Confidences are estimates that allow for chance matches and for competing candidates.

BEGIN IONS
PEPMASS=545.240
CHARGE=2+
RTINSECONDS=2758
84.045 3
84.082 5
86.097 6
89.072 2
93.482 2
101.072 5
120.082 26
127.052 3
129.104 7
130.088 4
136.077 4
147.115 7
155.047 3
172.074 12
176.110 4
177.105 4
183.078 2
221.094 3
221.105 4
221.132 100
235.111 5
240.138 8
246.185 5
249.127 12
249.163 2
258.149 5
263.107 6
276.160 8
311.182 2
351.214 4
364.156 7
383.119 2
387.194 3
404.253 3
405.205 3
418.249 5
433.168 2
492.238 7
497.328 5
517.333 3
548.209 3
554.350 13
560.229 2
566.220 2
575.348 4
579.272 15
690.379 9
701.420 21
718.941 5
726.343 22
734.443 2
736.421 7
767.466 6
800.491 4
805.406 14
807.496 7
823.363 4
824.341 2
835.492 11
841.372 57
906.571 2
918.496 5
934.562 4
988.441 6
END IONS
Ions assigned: y1+ +K at 147.12, y2+ +E at 276.16, y3+ +E at 405.21, y4+ +S at 492.24, y5+ +S at 579.27, y6+ +F at 726.34, y7+ +D at 841.37, y8+ +F at 988.44, b2+ +TF at 249.13, b3+ +D at 364.16, y1-H2O+ at 129.10, y1-NH3+ at 130.09, y2-H2O+ at 258.15, y3-H2O+ at 387.19, y7-H2O+ at 823.36, y7-NH3+ at 824.34, a2+ at 221.13, int(FS) at 235.11, int(FD) at 263.11, immonium E-H2O at 84.05, immonium K-NH3 at 84.08, immonium F at 120.08
Possible peptides: {"TFDFSSEEK": 0.99}
Order taken from the database: none
Probable co-eluting peptide: TPLRPGGGVVFGPRPK [z=3] - y4+ at 497.33, y5+ at 554.35, y6+ at 701.42, b8+ at 736.42, y7+ at 800.49, b9+ at 835.49, b10+ at 934.56

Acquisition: Sample: Arabidopsis thaliana. Recorded for this sample: genotype: DCS1 overexpression (YFP tag); treatment: immunoprecipitation bait DCS1 (YFP tag). The protein sample was treated with trypsin for digestion. Acquisition: HCD on Orbitrap Fusion.